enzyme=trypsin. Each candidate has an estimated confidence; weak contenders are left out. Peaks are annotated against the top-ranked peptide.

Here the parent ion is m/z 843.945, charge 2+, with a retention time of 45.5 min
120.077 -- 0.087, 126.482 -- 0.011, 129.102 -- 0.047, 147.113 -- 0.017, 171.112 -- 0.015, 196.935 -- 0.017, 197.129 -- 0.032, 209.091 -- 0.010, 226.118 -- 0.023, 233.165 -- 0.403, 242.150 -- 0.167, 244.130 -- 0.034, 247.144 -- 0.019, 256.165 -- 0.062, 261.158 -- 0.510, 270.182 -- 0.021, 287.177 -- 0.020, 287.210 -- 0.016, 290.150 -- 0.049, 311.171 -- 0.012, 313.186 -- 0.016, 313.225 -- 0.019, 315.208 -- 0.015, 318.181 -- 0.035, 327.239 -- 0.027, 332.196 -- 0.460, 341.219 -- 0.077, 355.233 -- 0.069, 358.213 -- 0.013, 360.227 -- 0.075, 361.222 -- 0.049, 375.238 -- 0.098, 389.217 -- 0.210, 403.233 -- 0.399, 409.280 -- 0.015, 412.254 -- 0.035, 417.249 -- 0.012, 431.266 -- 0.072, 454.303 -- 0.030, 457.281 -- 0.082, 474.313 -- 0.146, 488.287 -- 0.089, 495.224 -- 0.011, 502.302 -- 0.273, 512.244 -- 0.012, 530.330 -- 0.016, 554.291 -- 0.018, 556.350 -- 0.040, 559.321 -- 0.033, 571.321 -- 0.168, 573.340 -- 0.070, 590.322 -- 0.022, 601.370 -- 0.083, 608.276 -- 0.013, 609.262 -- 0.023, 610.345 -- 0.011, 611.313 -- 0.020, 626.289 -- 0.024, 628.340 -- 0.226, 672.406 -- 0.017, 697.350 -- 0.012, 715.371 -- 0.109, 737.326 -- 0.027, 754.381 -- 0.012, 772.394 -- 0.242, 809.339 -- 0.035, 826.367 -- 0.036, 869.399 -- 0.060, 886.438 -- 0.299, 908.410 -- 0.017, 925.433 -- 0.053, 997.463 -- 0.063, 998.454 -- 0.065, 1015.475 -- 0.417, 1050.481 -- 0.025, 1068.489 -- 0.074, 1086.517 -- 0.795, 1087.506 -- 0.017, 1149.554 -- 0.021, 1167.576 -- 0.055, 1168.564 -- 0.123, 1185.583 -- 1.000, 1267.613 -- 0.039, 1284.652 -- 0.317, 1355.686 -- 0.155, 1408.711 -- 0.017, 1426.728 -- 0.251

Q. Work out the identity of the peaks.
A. 147.113 y1 +K, 360.227 y3 +VN, 571.321 y5 +PN, 628.340 y6 +G, 715.371 y7 +S, 772.394 y8 +G, 886.438 y9 +N, 1015.475 y10 +E, 1086.517 y11 +A, 1185.583 y12 +V, 1284.652 y13 +V, 1355.686 y14 +A, 261.158 b2 +FI, 332.196 b3 +A, 403.233 b4 +A, 502.302 b5 +V, 601.370 b6 +V, 672.406 b7 +A, 1426.728 b15, 129.102 y1-H2O, 244.130 y2-NH3, 554.291 y5-NH3, 611.313 y6-NH3, 754.381 y8-H2O, 997.463 y10-H2O, 998.454 y10-NH3, 1167.576 y12-H2O, 1168.564 y12-NH3, 1408.711 b15-H2O, 233.165 a2, 375.238 a4, 171.112 internal AV, 242.150 internal AAV, 256.165 internal IAA, 270.182 internal AVV, 311.171 internal PNV, 341.219 internal AAVV, 355.233 internal IAAV

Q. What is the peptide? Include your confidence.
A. FIAAVVAENGSGPNVNK, probability 99%

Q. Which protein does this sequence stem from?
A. Profilin (SMACR_00958, A0A8S8ZRR2), residues 46 to 62.